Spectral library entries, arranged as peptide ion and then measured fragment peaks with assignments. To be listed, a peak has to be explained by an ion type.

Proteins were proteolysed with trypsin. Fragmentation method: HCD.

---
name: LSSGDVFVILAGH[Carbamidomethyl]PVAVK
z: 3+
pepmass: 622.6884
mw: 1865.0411
mz: [129.10,130.09,147.11,173.13,183.11,201.12,242.08,246.18,260.09,268.16,272.12,298.21,317.22,323.15,346.21,347.12,359.15,360.23,362.17,367.23,419.19,436.23,513.34,707.42,764.44,835.48,948.56,1061.64,1160.71,1307.79]
I: [59,33,42,78,28,50,14,14,100,26,21,14,18,26,10,33,22,11,10,12,12,27,51,14,28,46,47,42,19,14]
annotation: ["y1-H2O","y1-NH3","y1","a2","b2-H2O","b2","int. SGD-H2O","y2","int. SGD","int. PVA","int. GDV","int. ILA","y3","int. AGH[Carbamidomethyl]","int. VFV","int. SSGD","int. SGDV","int. FVI","int. DVF","int. PVAV","int. GDVF","int. LAGH[Carbamidomethyl]","y5","y6","y7","y8","y9","y10","y11","y12"]
Match probability: 0.90

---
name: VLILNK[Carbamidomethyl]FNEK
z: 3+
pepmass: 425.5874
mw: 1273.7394
mz: [101.11,102.06,120.08,129.10,130.09,147.11,185.16,213.16,258.14,276.15,341.22,373.17,390.20,418.72,447.24,475.25,520.24,537.27,722.38,819.39,836.43,932.49,949.52]
I: [5,10,43,77,30,24,100,23,17,11,4,5,18,7,12,5,4,27,15,5,19,4,12]
annotation: ["imm K","imm E","imm F","y1-H2O","y1-NH3","y1","a2","b2","y2-H2O","y2","int. ILN","y3-NH3","y3","y6^2","int. NK[Carbamidomethyl]F","y7^2","y4-NH3","y4","y5","y6-NH3","y6","y7-NH3","y7"]
Match probability: 0.90